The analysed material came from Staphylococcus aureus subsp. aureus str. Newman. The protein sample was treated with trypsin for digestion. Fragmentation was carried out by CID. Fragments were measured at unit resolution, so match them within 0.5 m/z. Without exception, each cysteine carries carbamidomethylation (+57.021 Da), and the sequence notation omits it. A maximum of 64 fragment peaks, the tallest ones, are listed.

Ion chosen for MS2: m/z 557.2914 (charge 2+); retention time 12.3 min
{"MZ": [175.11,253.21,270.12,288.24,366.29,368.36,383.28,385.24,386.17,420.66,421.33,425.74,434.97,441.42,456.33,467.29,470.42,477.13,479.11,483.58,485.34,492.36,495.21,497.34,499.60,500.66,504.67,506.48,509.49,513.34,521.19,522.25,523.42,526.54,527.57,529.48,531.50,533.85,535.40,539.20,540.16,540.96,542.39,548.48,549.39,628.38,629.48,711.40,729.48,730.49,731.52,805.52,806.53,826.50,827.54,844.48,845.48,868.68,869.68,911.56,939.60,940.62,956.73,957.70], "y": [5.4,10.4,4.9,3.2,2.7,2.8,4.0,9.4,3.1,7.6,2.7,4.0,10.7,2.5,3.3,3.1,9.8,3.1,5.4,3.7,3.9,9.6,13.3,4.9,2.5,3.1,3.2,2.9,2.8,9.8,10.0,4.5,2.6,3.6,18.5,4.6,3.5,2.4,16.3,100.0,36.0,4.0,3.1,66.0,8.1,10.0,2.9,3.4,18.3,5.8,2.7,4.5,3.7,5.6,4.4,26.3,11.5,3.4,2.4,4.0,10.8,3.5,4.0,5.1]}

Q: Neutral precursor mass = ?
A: Subtract 1.00728 from the m/z and multiply the result by 2: 1112.568 Da.

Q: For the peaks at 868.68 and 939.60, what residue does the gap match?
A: Between the peaks lies a gap of 70.92, matching alanine (A), for which the residue mass is 71.04.

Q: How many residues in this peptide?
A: Number of residues: 10.

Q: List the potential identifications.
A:
1. IRDTASSHAR	almost certain

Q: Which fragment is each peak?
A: 175.11 [y1], 253.21 [b2-NH3], 368.36 [b3-NH3], 383.28 [y3], 385.24 [b3], 386.17 [b3 isotope], 434.97 [b8++], 470.42 [y4], 539.20 [b5-H2O or y5-H2O], 548.48 [precursor-H2O++], 628.38 [y6], 629.48 [y6 isotope], 711.40 [y7-H2O], 729.48 [y7], 730.49 [y7 isotope], 826.50 [y8-H2O], 844.48 [y8], 845.48 [y8 isotope], 868.68 [b8], 869.68 [b8 isotope], 939.60 [b9], 940.62 [b9 isotope]

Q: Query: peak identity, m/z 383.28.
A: The signal at m/z 383.28 is annotated y3: the last 3 residues (HAR), charge 1+.